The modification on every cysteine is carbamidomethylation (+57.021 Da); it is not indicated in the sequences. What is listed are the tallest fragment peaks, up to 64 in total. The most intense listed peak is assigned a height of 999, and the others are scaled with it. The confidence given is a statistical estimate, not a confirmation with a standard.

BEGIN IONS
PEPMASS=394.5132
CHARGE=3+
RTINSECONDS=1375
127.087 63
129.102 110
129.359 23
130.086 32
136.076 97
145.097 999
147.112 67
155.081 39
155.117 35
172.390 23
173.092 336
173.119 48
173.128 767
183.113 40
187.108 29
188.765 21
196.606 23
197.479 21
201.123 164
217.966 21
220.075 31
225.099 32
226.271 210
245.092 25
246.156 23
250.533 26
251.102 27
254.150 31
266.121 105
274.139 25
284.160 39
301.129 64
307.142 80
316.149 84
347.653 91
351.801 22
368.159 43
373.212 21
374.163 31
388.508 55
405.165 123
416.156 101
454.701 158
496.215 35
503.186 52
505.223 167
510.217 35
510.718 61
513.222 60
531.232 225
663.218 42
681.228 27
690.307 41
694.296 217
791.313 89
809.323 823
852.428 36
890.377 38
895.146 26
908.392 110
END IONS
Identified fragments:
- 147.112: y1
- 307.142: y2
- 531.232: y4
- 266.121: y4 2+
- 694.296: y5
- 347.653: y5 2+
- 809.323: y6
- 405.165: y6 2+
- 908.392: y7
- 454.701: y7 2+
- 505.223: y8 2+
- 173.092: b2
- 274.139: b3
- 373.212: b4
- 129.102: y1-H2O
- 130.086: y1-NH3
- 513.222: y4-H2O
- 791.313: y6-H2O
- 890.377: y7-H2O
- 496.215: y8-H2O 2+
- 155.081: b2-H2O
- 145.097: a2
- 388.508: prec-H2O 3+
- 173.128: TV-CO internal
- 183.113: TV-H2O internal
- 201.123: TV internal
- 225.099: HS internal
- 301.129: YH internal
- 316.149: TVD internal
- 416.156: DYH internal
- 503.186: DYHS internal
- 136.076: imm Y
ID: TATVDYHSCK (0.99)
Chemical formula: C49H76N14O18S | Calculated mass: 1180.5183 Da | Mass error: -0.4 ppm | Intensity explained: 83% | Cleavages seen: 7 of 9 | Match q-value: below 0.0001 | From protein: 60S ribosomal protein L18a (CHLRE_01g047750v5, A8HN50) | Protein positions: 131-140 | Observed mass: 1180.518 Da | Stretches of unproven order: T1-A2, H7-S8

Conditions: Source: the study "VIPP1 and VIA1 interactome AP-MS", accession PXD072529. Organisms in this study: Synechocystis sp. PCC 6803 and Chlamydomonas reinhardtii. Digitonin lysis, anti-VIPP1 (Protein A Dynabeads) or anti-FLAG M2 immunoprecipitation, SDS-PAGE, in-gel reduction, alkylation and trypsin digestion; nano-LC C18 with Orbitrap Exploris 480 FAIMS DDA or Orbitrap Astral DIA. The sample: extract: co-immunoprecipitation eluate, in-gel trypsin digest. Enzyme: trypsin. Fragmentation used: HCD.